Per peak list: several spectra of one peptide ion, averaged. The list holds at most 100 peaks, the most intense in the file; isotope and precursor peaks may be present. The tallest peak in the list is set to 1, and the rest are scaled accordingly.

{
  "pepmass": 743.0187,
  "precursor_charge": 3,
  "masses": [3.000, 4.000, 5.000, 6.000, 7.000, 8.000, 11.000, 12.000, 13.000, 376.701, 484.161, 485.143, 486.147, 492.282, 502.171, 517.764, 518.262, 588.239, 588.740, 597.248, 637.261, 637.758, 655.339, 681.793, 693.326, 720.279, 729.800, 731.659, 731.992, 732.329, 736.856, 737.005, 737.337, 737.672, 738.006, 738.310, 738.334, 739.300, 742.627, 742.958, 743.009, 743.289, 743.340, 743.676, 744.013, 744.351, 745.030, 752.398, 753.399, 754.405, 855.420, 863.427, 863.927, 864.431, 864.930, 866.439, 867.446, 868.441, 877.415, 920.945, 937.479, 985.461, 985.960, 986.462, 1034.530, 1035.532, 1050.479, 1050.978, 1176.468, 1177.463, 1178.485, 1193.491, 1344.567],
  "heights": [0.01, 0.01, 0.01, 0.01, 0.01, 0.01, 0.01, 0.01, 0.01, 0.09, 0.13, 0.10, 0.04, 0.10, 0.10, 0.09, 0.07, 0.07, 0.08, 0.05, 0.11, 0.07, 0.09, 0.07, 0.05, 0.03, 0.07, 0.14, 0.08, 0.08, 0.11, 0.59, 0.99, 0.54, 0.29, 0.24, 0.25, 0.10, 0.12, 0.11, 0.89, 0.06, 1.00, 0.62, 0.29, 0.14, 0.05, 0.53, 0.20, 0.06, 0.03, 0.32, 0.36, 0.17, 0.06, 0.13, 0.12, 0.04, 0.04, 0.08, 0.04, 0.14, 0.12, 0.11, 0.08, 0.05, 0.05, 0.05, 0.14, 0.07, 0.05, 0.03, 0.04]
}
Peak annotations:
492.282,y4
655.339,y5 +Y
752.398,y6 +P
376.701,y6++
866.439,y7 +N
937.479,y8 +A
1034.530,y9 +P
517.764,y9++
736.856,y13++
863.427,y15++ +PR
920.945,y16++ +D
985.461,y17++ +E
502.171,b4
1193.491,b10
597.248,b10++
738.310,b13++ +PAN
484.161,b4-H2O
485.143,b4-NH3
1176.468,b10-NH3
588.239,b10-H2O++
588.740,b10-NH3++
637.261,b11-NH3++
1344.567,b12-NH3
729.800,b13-NH3++
737.005,parent-H2O+++
737.337,parent-NH3+++
743.009,parent+++
486.147,b4-NH3 isotope
518.262,y9++ isotope
637.758,b11-NH3++ isotope
737.672,parent-NH3+++ isotope
738.006,parent-NH3+++ 2nd isotope
738.334,parent-NH3+++ 3rd isotope
743.340,parent+++ isotope
743.676,parent+++ 2nd isotope
744.013,parent+++ 3rd isotope
753.399,y6 isotope
754.405,y6 2nd isotope
863.927,y15++ isotope
864.431,y15++ 2nd isotope
864.930,y15++ 3rd isotope
867.446,y7 isotope
868.441,y7 2nd isotope
985.960,y17++ isotope
986.462,y17++ 2nd isotope
1035.532,y9 isotope
1177.463,b10-NH3 isotope
1178.485,b10-NH3 2nd isotope
Interpretation: QEEDPRPPEDPANPYGFLR (prob. 0.99)
Modifications: none
Elemental formula: C98H143N27O33
Bonds covered: 10 of 18

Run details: Sample source (organism): Zea mays. These are CID spectra.